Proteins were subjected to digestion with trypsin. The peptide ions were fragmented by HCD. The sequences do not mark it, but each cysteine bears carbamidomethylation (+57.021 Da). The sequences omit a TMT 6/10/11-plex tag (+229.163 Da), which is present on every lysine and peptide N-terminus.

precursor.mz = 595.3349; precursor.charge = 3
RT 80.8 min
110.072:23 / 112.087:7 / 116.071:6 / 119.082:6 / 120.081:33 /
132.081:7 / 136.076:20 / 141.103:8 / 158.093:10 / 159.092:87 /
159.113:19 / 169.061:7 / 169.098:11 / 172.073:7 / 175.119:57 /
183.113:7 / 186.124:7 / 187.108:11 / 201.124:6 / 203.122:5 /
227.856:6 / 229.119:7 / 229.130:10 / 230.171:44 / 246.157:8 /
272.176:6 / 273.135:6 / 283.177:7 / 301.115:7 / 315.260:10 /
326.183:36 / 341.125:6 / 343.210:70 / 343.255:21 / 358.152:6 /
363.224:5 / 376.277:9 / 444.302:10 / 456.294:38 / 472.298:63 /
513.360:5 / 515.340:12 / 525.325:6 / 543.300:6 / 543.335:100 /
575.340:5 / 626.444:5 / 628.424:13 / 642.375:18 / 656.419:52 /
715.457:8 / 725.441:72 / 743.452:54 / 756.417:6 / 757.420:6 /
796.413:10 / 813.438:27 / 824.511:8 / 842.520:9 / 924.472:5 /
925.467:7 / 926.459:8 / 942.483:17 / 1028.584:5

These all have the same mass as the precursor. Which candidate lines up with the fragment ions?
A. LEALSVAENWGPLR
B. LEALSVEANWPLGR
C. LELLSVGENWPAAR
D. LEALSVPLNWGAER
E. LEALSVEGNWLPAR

Choice E, LEALSVEGNWLPAR.

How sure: 0.99
Explained peaks: 175.119 [y1+] | 246.157 [y2+] | 343.210 [y3+] | 456.294 [y4+] | 642.375 [y5+] | 756.417 [y6+] | 813.438 [y7+] | 942.483 [y8+] | 343.255 [b1+] | 472.298 [b2+] | 543.335 [b3+] | 656.419 [b4+] | 743.452 [b5+] | 842.520 [b6+] | 1028.584 [b8+] | 158.093 [y1-NH3+] | 229.130 [y2-NH3+] | 326.183 [y3-NH3+] | 796.413 [y7-NH3+] | 924.472 [y8-H2O+] | 525.325 [b3-H2O+] | 725.441 [b5-H2O+] | 824.511 [b6-H2O+] | 315.260 [a1+] | 444.302 [a2+] | 515.340 [a3+] | 628.424 [a4+] | 715.457 [a5+] | 141.103 [int. PA-CO] | 159.113 [int. SV-CO] | 169.098 [int. PA] | 172.073 [int. GN] | 183.113 [int. LS-H2O] | 187.108 [int. SV] | 201.124 [int. LS] | 229.119 [int. VE] | 301.115 [int. EGN] | 358.152 [int. GNW] | 112.087 [immonium R-NH3] | 159.092 [immonium W] | 230.171 [whole tag]